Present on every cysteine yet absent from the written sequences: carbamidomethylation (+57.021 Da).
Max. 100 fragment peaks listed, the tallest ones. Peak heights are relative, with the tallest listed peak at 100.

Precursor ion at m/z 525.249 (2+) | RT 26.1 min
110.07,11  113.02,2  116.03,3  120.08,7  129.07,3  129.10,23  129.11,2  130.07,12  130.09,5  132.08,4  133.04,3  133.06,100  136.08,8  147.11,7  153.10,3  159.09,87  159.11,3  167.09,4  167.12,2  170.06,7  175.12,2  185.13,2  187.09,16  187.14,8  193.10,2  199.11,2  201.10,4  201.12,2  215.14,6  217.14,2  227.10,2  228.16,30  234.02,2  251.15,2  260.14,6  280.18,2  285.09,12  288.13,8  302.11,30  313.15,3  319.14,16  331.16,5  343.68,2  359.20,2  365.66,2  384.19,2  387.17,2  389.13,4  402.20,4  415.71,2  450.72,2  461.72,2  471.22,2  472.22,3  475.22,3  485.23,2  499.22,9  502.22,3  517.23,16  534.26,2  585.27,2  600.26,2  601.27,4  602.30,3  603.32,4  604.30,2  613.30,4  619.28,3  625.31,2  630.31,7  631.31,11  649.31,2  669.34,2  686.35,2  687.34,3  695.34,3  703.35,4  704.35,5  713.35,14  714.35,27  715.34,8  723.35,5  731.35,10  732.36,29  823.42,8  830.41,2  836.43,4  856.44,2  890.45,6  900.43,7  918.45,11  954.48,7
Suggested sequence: KSDADLTWN
Assignment confidence: very high
Precursor neutral mass: 1048.483 Da
Annotated peaks: y1 133.06; y2 319.14; b3 331.16; b4 402.20; b5 517.23; b6 630.31; b7 731.35; y1-NH3 116.03; y2-NH3 302.11; b2-NH3 199.11; b3-H2O 313.15; b4-H2O 384.19; b5-H2O 499.22; b7-H2O 713.35; b8-NH3++ 450.72; int. LT-CO 187.14; int. LT 215.14; int. TW-CO 260.14; int. TW 288.13; int. SDAD 389.13; immonium W 159.09

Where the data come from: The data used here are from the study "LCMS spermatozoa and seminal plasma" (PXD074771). The specimen is from Equus caballus. Ejaculates separated into seminal plasma and sperm pellet; proteins digested and analysed by Vanquish nanoLC with Orbitrap Exploris 240 in DDA mode; Sequest HT search against horse UniProt proteome, 1% FDR. Conditions of this sample: material: spermatozoa (semen pellet). Proteolysis was carried out with trypsin. Frag. method: HCD.